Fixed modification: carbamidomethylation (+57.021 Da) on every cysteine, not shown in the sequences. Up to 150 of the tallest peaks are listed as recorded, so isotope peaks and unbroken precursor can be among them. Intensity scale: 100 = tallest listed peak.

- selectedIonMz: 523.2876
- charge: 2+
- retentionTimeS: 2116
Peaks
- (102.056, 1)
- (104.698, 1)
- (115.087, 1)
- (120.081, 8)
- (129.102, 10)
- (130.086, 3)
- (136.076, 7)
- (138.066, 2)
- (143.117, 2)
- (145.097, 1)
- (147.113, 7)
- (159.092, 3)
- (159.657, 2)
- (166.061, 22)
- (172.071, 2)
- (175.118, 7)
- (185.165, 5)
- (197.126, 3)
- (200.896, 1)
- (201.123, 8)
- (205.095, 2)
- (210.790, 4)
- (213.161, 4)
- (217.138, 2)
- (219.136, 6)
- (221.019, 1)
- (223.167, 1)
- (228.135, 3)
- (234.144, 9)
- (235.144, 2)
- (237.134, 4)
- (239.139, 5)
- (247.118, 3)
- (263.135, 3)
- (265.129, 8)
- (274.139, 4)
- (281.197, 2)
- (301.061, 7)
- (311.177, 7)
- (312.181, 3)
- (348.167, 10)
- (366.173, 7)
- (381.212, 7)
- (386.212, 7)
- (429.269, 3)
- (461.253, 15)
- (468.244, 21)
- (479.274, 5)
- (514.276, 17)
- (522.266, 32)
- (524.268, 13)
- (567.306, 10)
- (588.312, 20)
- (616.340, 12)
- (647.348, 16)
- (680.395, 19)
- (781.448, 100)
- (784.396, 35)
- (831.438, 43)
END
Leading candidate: (fo)-HVTLVSFSK, 0.90
Mods: formylation on the N-terminus
Chemical formula: C48H76N12O14
Precursor mass error: +0.2 ppm
Backbone bonds with an ion: 8 of 8
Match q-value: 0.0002
Protein: Pyruvate dehydrogenase E1 component subunit beta (CHLRE_16g677026v5, A8JBC6)
Location: 233-241
Taxon: Chlamydomonas reinhardtii
Residues the ladder does not order: none
Explained peaks: 781.448 -> y7; 166.061 -> b1; 468.244 -> y4; 680.395 -> y6; 514.276 -> p-H2O(2+); 647.348 -> b6-H2O; 461.253 -> b4-H2O; 348.167 -> b3-H2O; 567.306 -> y5; 129.102 -> y1-H2O; 234.144 -> y2; 120.081 -> imm F; 265.129 -> b2; 201.123 -> internal VT; 366.173 -> b3; 381.212 -> y3; 147.113 -> y1; 185.165 -> internal LV-CO; 237.134 -> a2; 213.161 -> internal LV; 247.118 -> b2-H2O; 130.086 -> y1-NH3; 235.144 -> y2 13C; 138.066 -> a1

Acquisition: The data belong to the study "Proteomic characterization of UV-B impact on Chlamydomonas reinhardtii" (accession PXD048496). The sample was obtained from Chlamydomonas reinhardtii. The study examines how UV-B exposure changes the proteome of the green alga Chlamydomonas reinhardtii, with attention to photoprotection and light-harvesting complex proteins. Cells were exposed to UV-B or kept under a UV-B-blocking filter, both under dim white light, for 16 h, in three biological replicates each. Conditions of this sample: material: cells, membrane-enriched pellet; treatment: control (UV-B blocked); time: 16 h; medium: High Salt Medium. Digestion enzyme: trypsin. Measured on Q Exactive HF.